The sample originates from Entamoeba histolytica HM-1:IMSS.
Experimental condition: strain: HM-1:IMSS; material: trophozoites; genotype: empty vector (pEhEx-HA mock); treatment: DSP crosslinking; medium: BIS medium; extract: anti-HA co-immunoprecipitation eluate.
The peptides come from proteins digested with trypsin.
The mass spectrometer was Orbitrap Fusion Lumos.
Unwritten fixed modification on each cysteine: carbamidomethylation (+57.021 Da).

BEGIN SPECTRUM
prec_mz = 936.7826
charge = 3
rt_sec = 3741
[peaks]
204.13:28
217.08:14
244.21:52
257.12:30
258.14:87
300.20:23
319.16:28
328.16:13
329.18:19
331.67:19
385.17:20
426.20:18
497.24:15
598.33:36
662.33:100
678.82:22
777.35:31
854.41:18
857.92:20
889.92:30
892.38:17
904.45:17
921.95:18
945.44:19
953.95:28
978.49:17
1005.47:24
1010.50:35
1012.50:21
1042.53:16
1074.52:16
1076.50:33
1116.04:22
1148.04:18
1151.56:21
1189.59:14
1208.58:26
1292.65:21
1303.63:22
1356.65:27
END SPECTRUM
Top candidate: SVAANAMQLQAASM[+31.9898]VNLALDDPM[+15.9949]RDK, probability 20% / SVAANAM[+31.9898]QLQAASMVNLALDDPM[+15.9949]RDK, probability 15%
Too few site-determining ions to place the modification firmly.
Neutral mass: 2807.326 Da
Marked peaks, assuming the first:
257.12  internal-AAN
258.14  b3
328.16  internal-AANA
329.18  b4
331.67  y5++
426.20  b5-NH3
497.24  b6-NH3
598.33  y5-CH4SO
662.33  y5
777.35  y6
892.38  y7
1005.47  y8
1012.50  y9-CH4SO
1076.50  y9
1116.04  y20-CH4SO++
1148.04  y20++
1189.59  y10
1303.63  y11